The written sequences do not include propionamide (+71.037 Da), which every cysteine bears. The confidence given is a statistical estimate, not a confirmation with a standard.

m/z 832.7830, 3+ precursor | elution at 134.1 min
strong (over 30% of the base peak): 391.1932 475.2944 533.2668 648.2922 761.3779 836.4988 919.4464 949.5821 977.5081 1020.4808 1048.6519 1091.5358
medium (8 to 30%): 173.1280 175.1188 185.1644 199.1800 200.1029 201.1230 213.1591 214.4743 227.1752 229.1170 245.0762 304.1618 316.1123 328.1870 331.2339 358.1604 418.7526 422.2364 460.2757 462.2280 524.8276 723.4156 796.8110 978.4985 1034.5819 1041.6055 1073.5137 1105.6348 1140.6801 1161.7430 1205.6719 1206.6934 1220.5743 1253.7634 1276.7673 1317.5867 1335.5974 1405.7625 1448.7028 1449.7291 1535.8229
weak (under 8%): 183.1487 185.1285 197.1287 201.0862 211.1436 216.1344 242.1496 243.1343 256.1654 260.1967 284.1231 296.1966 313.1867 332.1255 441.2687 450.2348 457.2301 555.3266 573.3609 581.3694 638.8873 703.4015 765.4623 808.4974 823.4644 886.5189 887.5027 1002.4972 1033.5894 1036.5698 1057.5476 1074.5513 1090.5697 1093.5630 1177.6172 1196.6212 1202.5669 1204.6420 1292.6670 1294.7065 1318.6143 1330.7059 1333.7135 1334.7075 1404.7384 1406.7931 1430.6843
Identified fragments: 836.4988 (b8), 949.5821 (b9), 919.4464 (y9), 1048.6519 (b10), 761.3779 (y7), 648.2922 (y6), 533.2668 (y5), 475.2944 (b9++), 1091.5358 (y11), 391.1932 (y3), 1335.5974 (y13), 524.8276 (b10++), 723.4156 (b7), 175.1188 (y1), 1161.7430 (b11), 1448.7028 (y14), 1220.5743 (y12), 462.2280 (y4), 245.0762 (DE internal), 358.1604 (LDE internal), 213.1591 (LV internal), 185.1644 (LV-CO internal), 418.7526 (b8++), 199.1800 (IL-CO internal), 1276.7673 (b12), 1073.5137 (y11-H2O), 1317.5867 (y13-H2O), 229.1170 (LD internal), 328.1870 (VLD internal), 227.1752 (IL internal), 201.1230 (LD-CO internal), 316.1123 (DEA internal), 304.1618 (y2), 638.8873 (b12++), 1430.6843 (y14-H2O), 441.2687 (LVLD internal), 555.3266 (b5), 185.1285 (b2), 808.4974 (a8), 703.4015 (b13++), 1202.5669 (y12-H2O), 581.3694 (b11++), 1002.4972 (y10-H2O), 457.2301 (VLDE internal), 1204.6420 (y23-NH3++), 201.0862 (EA internal), 284.1231 (DPA internal)
Best match: ALVRDPAILVLDEATSALDAASER
Conf.: secure, 99%
PTMs: none
Mass error: +1.6 ppm
Explained intensity: 67%
Cleavages seen: 17 of 23
Neutral mass: 2495.327 Da
Order not shown by the fragments: A1-L2, V3-D5, P6-A7, A14-T15, S16-A17

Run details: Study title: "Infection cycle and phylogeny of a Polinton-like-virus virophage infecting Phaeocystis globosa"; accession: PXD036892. The study isolates and characterises a virophage (PgVV-14T) that co-infects the alga Phaeocystis globosa together with the giant virus PgV-14T. Proteomics was done on purified viral particles, a virophage-only lysate, and infected versus control cells at early, middle and late infection (4, 6 and 8 h). Cleaved with trypsin. Fragmentation was done with HCD.